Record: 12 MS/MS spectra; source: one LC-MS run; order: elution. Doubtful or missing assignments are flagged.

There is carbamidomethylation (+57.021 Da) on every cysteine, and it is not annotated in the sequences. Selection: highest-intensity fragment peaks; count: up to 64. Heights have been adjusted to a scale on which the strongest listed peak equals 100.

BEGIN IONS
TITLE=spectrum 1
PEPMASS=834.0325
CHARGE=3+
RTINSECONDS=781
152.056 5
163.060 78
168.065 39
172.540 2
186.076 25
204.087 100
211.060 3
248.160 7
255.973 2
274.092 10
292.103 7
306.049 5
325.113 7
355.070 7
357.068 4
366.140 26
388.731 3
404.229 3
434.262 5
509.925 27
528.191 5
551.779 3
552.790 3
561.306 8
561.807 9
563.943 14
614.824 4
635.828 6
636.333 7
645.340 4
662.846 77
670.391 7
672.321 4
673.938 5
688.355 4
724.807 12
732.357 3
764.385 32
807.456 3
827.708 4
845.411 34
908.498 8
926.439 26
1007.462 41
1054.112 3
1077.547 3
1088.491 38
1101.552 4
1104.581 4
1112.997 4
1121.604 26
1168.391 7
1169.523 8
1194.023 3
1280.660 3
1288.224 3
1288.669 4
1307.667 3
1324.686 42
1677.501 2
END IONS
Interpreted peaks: 248.160 [y2+] | 434.262 [y4+] | 670.391 [y6+] | 807.456 [y7+] | 404.229 [y7++] | 908.498 [y8+] | 688.355 [b6+] | 168.065 [oxonium HexNAc-2H2O] | 186.076 [oxonium HexNAc-H2O] | 204.087 [oxonium HexNAc] | 366.140 [oxonium HexHexNAc] | 509.925 [Y2+++] | 528.191 [oxonium Hex2HexNAc] | 561.306 [Y0++] | 563.943 [Y3+++] | 662.846 [Y1++] | 764.385 [Y2++] | 845.411 [Y3++] | 926.439 [Y4++] | 1007.462 [Y5++] | 1121.604 [Y0+] | 1324.686 [Y1+] | 561.807 [Y0++ 13C]
Putative peptide: NVTHHVSVTK plus an N-glycan near 1378 Da; its composition is open
Est. probability: 0.90
Neutral mass: 2499.076 Da

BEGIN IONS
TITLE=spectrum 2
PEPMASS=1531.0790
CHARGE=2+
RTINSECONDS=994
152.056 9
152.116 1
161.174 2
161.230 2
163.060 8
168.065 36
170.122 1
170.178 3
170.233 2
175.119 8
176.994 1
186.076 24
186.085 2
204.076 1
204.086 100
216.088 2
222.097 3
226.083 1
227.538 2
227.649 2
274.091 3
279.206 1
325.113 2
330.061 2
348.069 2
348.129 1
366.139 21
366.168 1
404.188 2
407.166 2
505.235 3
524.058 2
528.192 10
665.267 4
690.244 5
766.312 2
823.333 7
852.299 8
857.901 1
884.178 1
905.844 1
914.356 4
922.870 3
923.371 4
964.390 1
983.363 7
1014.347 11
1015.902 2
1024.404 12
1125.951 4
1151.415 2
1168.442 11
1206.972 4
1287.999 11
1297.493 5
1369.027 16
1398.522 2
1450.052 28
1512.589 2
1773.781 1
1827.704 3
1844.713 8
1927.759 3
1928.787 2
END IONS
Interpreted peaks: 175.119 [y1+] | 404.188 [y3+] | 505.235 [y4+] | 665.267 [y5+] | 766.312 [y6+] | 823.333 [y7+] | 983.363 [y8+] | 1168.442 [y10+] | 1297.493 [y11+] | 1398.522 [y12+] | 1512.589 [y13+] | 1151.415 [y10-NH3+] | 168.065 [oxonium HexNAc-2H2O] | 186.076 [oxonium HexNAc-H2O] | 204.086 [oxonium HexNAc] | 366.139 [oxonium HexHexNAc] | 528.192 [oxonium Hex2HexNAc] | 922.870 [Y0++] | 1024.404 [Y1++] | 1125.951 [Y2++] | 1206.972 [Y3++] | 1287.999 [Y4++] | 1369.027 [Y5++] | 1844.713 [Y0+] | 186.085 [AN internal] | 923.371 [Y0++ 13C]
Putative peptide: FAN(HexNAc2Hex5)NTEGQCGTCTNDR
Est. probability: 0.90
Theoretical neutral mass: 3060.1442 Da
Backbone bonds with an ion: 11 of 15
Neutral mass: 3060.143 Da

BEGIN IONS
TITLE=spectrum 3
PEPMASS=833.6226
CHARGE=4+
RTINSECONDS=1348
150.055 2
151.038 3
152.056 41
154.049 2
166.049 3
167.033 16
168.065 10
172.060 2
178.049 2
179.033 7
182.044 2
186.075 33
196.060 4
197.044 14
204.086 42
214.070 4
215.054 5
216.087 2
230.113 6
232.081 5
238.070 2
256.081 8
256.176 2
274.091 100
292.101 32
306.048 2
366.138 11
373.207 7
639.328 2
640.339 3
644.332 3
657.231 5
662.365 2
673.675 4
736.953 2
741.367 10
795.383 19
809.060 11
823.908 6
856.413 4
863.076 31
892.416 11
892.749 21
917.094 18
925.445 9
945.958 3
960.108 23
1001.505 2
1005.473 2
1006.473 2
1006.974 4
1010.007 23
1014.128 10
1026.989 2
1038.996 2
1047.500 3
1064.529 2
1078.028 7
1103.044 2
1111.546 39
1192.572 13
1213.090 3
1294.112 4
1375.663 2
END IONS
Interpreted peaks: none
Putative peptide: unidentified
Neutral mass: 3330.461 Da

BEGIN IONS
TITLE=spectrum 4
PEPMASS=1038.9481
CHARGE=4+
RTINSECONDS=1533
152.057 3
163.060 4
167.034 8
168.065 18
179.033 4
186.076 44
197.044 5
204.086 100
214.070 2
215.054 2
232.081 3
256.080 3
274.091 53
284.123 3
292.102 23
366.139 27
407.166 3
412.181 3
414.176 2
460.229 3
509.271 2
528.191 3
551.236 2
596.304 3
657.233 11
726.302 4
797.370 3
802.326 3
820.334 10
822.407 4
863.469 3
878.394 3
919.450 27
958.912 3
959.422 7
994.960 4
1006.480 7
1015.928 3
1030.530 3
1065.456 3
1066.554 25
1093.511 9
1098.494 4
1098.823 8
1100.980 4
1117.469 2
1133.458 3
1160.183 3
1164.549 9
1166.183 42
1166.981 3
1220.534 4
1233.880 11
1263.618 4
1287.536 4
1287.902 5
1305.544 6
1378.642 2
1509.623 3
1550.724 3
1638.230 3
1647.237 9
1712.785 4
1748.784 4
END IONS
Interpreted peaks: 509.271 [y4+] | 596.304 [y5+] | 919.450 [y8+] | 460.229 [y8++] | 1006.480 [y9+] | 1093.511 [y10+] | 1164.549 [y11+] | 1263.618 [y12+] | 1378.642 [y13+] | 994.960 [y19++] | 414.176 [b3+] | 551.236 [b4+] | 820.334 [b7+] | 1133.458 [b10+] | 1305.544 [b12+] | 1015.928 [b19++] | 1065.456 [b20++] | 1100.980 [b21++] | 802.326 [b7-H2O+] | 1287.536 [b12-H2O+] | 168.065 [oxonium HexNAc-2H2O] | 186.076 [oxonium HexNAc-H2O] | 204.086 [oxonium HexNAc] | 274.091 [oxonium NeuAc-H2O] | 292.102 [oxonium NeuAc] | 366.139 [oxonium HexHexNAc] | 657.233 [oxonium HexHexNAcNeuAc] | 1098.494 [Y0+++] | 1166.183 [Y1+++] | 1647.237 [Y0++] | 1748.784 [Y1++] | 284.123 [PGE internal] | 407.166 [HGPD internal] | 412.181 [PGEQ internal] | 1098.823 [Y0+++ 13C]
Putative peptide: EFHHGPDPTDTAPGEQAQDVASSPPESSFQK with O-linked sugar of composition HexNAc2Hex1NeuAc1 (+859.307 Da); the site is not settled
Est. probability: 0.90
Neutral mass: 4151.763 Da

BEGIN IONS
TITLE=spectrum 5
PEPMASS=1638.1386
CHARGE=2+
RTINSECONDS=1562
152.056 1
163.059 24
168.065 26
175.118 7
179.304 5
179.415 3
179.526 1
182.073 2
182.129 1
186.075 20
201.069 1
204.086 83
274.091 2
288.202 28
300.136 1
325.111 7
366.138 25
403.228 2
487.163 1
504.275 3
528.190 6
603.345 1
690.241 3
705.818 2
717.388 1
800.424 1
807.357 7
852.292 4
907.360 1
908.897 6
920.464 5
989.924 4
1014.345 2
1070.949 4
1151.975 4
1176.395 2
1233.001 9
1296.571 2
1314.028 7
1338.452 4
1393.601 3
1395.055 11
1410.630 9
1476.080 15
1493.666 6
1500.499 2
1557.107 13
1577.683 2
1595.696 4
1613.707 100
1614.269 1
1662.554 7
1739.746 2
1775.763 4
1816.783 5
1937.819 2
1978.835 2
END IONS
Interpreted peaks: 175.118 [y1+] | 288.202 [y2+] | 403.228 [y3+] | 504.275 [y4+] | 603.345 [y5+] | 717.388 [y6+] | 907.360 [b8+] | 201.069 [b2-H2O+] | 300.136 [b3-H2O+] | 168.065 [oxonium HexNAc-2H2O] | 186.075 [oxonium HexNAc-H2O] | 204.086 [oxonium HexNAc] | 366.138 [oxonium HexHexNAc] | 528.190 [oxonium Hex2HexNAc] | 705.818 [Y0++] | 807.357 [Y1++] | 908.897 [Y2++] | 989.924 [Y3++] | 1070.949 [Y4++] | 1151.975 [Y5++] | 1410.630 [Y0+] | 1613.707 [Y1+] | 1816.783 [Y2+] | 1978.835 [Y3+]
Putative peptide: MSVCTDN(HexNAc2Hex9)VTDLR
Est. probability: 0.90
Theoretical neutral mass: 3274.2621 Da
Backbone bonds with an ion: 6 of 11
Neutral mass: 3274.263 Da

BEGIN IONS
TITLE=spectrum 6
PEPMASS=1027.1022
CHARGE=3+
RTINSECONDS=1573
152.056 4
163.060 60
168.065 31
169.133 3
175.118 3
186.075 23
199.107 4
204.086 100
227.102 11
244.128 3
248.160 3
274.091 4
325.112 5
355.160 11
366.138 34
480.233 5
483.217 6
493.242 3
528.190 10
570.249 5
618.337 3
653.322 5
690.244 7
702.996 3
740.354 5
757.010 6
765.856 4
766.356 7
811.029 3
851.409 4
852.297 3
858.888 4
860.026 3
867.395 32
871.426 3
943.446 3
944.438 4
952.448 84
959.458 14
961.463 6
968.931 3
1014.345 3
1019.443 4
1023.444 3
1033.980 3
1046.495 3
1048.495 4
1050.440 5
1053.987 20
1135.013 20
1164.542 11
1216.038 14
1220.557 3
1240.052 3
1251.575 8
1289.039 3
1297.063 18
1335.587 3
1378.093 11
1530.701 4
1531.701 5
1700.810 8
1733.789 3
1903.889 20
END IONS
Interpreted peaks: 248.160 [y2+] | 493.242 [y4+] | 961.463 [y8+] | 1048.495 [y9+] | 1530.701 [y13+] | 765.856 [y13++] | 653.322 [b6+] | 740.354 [b7+] | 943.446 [y8-H2O+] | 944.438 [y8-NH3+] | 168.065 [oxonium HexNAc-2H2O] | 186.075 [oxonium HexNAc-H2O] | 204.086 [oxonium HexNAc] | 366.138 [oxonium HexHexNAc] | 528.190 [oxonium Hex2HexNAc] | 702.996 [Y2+++] | 757.010 [Y3+++] | 811.029 [Y4+++] | 952.448 [Y1++] | 1053.987 [Y2++] | 1135.013 [Y3++] | 1216.038 [Y4++] | 1297.063 [Y5++] | 1700.810 [Y0+] | 1903.889 [Y1+] | 199.107 [PE-CO internal] | 227.102 [PE internal] | 355.160 [PEQ internal] | 483.217 [PEQQ internal] | 570.249 [PEQQS internal] | 766.356 [y13++ 13C] | 1531.701 [y13+ 13C]
Putative peptide: GLPEQQSPELEN(HexNAc2Hex6)MTK
Est. probability: 0.90
Theoretical neutral mass: 3078.2844 Da
Backbone bonds with an ion: 5 of 14
Neutral mass: 3078.285 Da

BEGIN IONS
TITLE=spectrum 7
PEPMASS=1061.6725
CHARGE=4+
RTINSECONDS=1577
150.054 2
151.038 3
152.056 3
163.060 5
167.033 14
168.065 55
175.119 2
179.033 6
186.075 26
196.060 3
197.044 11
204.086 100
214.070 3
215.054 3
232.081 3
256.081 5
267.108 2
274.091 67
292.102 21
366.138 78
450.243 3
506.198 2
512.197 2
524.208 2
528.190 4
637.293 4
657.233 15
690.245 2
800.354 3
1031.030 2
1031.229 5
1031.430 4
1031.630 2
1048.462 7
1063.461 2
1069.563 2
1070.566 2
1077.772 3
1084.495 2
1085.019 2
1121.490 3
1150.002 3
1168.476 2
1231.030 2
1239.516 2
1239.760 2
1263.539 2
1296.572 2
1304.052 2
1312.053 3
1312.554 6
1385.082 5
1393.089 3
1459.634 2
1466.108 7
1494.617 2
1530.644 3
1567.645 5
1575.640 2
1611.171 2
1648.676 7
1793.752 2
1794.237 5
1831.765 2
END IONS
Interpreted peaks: 175.119 [y1+] | 450.243 [y3+] | 267.108 [b2+] | 524.208 [b5+] | 637.293 [b6+] | 800.354 [b7+] | 1239.516 [y10-NH3+] | 506.198 [b5-H2O+] | 168.065 [oxonium HexNAc-2H2O] | 186.075 [oxonium HexNAc-H2O] | 204.086 [oxonium HexNAc] | 274.091 [oxonium NeuAc-H2O] | 292.102 [oxonium NeuAc] | 366.138 [oxonium HexHexNAc] | 512.197 [oxonium HexHexNAcFuc] | 528.190 [oxonium Hex2HexNAc] | 657.233 [oxonium HexHexNAcNeuAc] | 1048.462 [Y1++] | 1121.490 [Y1+Fuc++] | 1150.002 [Y2++] | 1231.030 [Y3++] | 1312.053 [Y4++] | 1393.089 [Y5++] | 1312.554 [Y4++ 13C]
Putative peptide: EHEGAIYPDN(HexNAc4Hex5Fuc1NeuAc2)TTDFQR
Est. probability: 0.90
Theoretical neutral mass: 4242.6640 Da
Backbone bonds with an ion: 6 of 15
Neutral mass: 4242.661 Da

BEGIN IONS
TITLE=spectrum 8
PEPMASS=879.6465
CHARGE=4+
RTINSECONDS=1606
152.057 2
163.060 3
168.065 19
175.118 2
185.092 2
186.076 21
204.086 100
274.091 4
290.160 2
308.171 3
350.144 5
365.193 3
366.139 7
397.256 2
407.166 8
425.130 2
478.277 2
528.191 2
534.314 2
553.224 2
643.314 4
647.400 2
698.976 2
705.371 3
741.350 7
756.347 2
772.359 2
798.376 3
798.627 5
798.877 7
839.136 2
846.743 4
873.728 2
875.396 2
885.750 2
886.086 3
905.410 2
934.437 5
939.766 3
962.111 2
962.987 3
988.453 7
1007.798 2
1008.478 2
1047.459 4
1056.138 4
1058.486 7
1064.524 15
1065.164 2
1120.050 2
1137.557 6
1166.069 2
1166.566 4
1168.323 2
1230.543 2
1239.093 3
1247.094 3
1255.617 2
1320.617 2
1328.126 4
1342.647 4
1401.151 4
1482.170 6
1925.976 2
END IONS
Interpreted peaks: 397.256 [y3+] | 534.314 [y4+] | 647.400 [y5+] | 1255.617 [y10+] | 1342.647 [y11+] | 756.347 [b13-NH3++] | 168.065 [oxonium HexNAc-2H2O] | 186.076 [oxonium HexNAc-H2O] | 204.086 [oxonium HexNAc] | 366.139 [oxonium HexHexNAc] | 528.191 [oxonium Hex2HexNAc] | 885.750 [Y4+++] | 939.766 [Y5+++] | 962.987 [Y0++] | 1064.524 [Y1++] | 1137.557 [Y1+Fuc++] | 1166.069 [Y2++] | 1239.093 [Y2+Fuc++] | 1247.094 [Y3++] | 1328.126 [Y4++] | 886.086 [Y4+++ 13C] | 1166.566 [Y2++ 13C]
Putative peptide: LQNNISYQMADIHHLK with an N-glycan of about 1591 Da, composition not settled
Est. probability: 0.90
Neutral mass: 3514.557 Da

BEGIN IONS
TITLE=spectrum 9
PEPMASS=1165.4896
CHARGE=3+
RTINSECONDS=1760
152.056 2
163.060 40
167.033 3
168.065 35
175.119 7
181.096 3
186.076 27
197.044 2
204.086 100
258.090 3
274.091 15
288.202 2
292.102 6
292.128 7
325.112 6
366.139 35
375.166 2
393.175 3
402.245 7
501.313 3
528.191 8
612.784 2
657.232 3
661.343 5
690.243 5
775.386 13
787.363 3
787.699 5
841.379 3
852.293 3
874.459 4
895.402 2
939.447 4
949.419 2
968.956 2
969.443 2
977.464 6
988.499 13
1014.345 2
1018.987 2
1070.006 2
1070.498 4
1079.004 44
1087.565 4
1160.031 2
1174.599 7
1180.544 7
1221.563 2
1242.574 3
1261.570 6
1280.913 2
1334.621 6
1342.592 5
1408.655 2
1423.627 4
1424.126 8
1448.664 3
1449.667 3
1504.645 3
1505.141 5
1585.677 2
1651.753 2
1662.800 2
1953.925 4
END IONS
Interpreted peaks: 175.119 [y1+] | 288.202 [y2+] | 402.245 [y3+] | 501.313 [y4+] | 661.343 [y5+] | 775.386 [y6+] | 874.459 [y7+] | 988.499 [y8+] | 1087.565 [y9+] | 1174.599 [y10+] | 1334.621 [y11+] | 1448.664 [y12+] | 1662.800 [y14+] | 292.128 [b2+] | 393.175 [b3+] | 375.166 [b3-H2O+] | 168.065 [oxonium HexNAc-2H2O] | 186.076 [oxonium HexNAc-H2O] | 204.086 [oxonium HexNAc] | 366.139 [oxonium HexHexNAc] | 528.191 [oxonium Hex2HexNAc] | 787.363 [Y2+++] | 841.379 [Y3+++] | 895.402 [Y4+++] | 977.464 [Y0++] | 1079.004 [Y1++] | 1180.544 [Y2++] | 1261.570 [Y3++] | 1342.592 [Y4++] | 1423.627 [Y5++] | 1953.925 [Y0+] | 787.699 [Y2+++ 13C] | 1424.126 [Y5++ 13C] | 1449.667 [y12+ 13C]
Putative peptide: YQTLNCSVNVNCVNIR, glycosylated (about 1541 Da of glycan, composition uncertain)
Est. probability: 0.90
Neutral mass: 3493.447 Da

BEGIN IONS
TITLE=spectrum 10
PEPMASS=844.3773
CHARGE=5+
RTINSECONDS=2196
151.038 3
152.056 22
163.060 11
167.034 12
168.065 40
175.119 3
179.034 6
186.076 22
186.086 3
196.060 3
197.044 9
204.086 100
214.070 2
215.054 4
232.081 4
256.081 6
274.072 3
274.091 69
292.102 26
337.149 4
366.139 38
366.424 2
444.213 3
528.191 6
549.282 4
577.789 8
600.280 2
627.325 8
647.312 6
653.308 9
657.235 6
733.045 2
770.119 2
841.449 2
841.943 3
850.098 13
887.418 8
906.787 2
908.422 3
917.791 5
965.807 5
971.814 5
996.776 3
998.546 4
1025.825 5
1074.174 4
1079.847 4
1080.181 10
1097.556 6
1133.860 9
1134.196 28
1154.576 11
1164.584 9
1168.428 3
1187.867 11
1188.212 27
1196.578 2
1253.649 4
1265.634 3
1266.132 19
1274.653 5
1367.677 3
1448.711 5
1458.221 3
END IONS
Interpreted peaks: 175.119 [y1+] | 653.308 [y5+] | 887.418 [y7+] | 444.213 [y7++] | 1097.556 [y9+] | 549.282 [y9++] | 1154.576 [y10+] | 577.789 [y10++] | 1253.649 [y11+] | 627.325 [y11++] | 337.149 [b3-NH3+] | 647.312 [b6-NH3+] | 168.065 [oxonium HexNAc-2H2O] | 186.076 [oxonium HexNAc-H2O] | 204.086 [oxonium HexNAc] | 274.091 [oxonium NeuAc-H2O] | 292.102 [oxonium NeuAc] | 366.139 [oxonium HexHexNAc] | 528.191 [oxonium Hex2HexNAc] | 657.235 [oxonium HexHexNAcNeuAc] | 850.098 [Y1+++] | 917.791 [Y2+++] | 971.814 [Y3+++] | 1025.825 [Y4+++] | 1079.847 [Y5+++] | 1274.653 [Y1++] | 1080.181 [Y5+++ 13C]
Putative peptide: QPQPN(HexNAc3Hex6NeuAc1)VSELVVGPLPHPSYMR
Est. probability: 0.90
Theoretical neutral mass: 4216.8503 Da
Backbone bonds with an ion: 6 of 20
Neutral mass: 4216.850 Da

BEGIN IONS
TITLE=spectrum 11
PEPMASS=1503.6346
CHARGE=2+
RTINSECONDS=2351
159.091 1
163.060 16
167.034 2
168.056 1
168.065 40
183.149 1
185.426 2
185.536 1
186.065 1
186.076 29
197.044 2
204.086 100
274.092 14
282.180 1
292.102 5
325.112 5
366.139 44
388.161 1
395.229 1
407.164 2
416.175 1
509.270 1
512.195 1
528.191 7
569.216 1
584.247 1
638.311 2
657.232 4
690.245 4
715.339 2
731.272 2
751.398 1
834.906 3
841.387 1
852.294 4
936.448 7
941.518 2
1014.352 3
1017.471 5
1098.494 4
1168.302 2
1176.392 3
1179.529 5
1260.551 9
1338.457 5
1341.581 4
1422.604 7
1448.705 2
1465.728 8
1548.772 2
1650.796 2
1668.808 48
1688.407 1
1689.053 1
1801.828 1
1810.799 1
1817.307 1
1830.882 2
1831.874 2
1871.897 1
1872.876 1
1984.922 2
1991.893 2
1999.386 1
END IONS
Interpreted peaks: 395.229 [y3+] | 509.270 [y4+] | 638.311 [y5+] | 751.398 [y6+] | 715.339 [b6+] | 168.065 [oxonium HexNAc-2H2O] | 186.076 [oxonium HexNAc-H2O] | 204.086 [oxonium HexNAc] | 366.139 [oxonium HexHexNAc] | 528.191 [oxonium Hex2HexNAc] | 834.906 [Y1++] | 936.448 [Y2++] | 1017.471 [Y3++] | 1098.494 [Y4++] | 1179.529 [Y5++] | 1465.728 [Y0+] | 1668.808 [Y1+] | 1871.897 [Y2+] | 388.161 [NSW internal] | 416.175 [DVNS internal] | 159.091 [immonium W]
Putative peptide: IDVNSWIENFTK carrying about 1541 Da of N-glycan of unsettled composition
Est. probability: 0.90
Neutral mass: 3005.255 Da

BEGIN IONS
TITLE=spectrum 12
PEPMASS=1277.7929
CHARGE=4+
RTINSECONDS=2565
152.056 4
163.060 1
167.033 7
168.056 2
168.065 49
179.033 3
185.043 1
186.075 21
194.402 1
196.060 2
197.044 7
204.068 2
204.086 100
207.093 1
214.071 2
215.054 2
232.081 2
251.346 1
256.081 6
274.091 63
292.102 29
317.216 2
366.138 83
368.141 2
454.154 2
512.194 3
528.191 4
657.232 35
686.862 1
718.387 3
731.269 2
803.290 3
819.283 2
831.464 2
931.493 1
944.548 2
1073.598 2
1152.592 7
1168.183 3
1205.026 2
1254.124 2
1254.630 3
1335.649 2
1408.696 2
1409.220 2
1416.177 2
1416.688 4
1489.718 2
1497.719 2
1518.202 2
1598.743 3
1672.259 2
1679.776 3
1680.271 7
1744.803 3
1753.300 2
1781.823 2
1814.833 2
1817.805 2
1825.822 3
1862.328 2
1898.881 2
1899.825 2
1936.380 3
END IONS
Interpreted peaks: 317.216 [y3+] | 718.387 [y6+] | 831.464 [y7+] | 944.548 [y8+] | 1073.598 [y9+] | 168.065 [oxonium HexNAc-2H2O] | 186.075 [oxonium HexNAc-H2O] | 204.086 [oxonium HexNAc] | 274.091 [oxonium NeuAc-H2O] | 292.102 [oxonium NeuAc] | 366.138 [oxonium HexHexNAc] | 512.194 [oxonium HexHexNAcFuc] | 528.191 [oxonium Hex2HexNAc] | 657.232 [oxonium HexHexNAcNeuAc] | 1152.592 [Y1++] | 1254.124 [Y2++] | 1416.177 [Y4++] | 1254.630 [Y2++ 13C] | 1416.688 [Y4++ 13C]
Putative peptide: VLSN(HexNAc5Hex6Fuc1NeuAc3)NSDANLELINTWVAK
Est. probability: 0.90
Theoretical neutral mass: 5107.1431 Da
Backbone bonds with an ion: 5 of 18
Neutral mass: 5107.142 Da

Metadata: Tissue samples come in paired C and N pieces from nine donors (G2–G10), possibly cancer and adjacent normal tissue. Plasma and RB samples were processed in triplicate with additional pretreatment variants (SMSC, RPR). Proteolysis was carried out with trypsin. Which fragmentation method? HCD.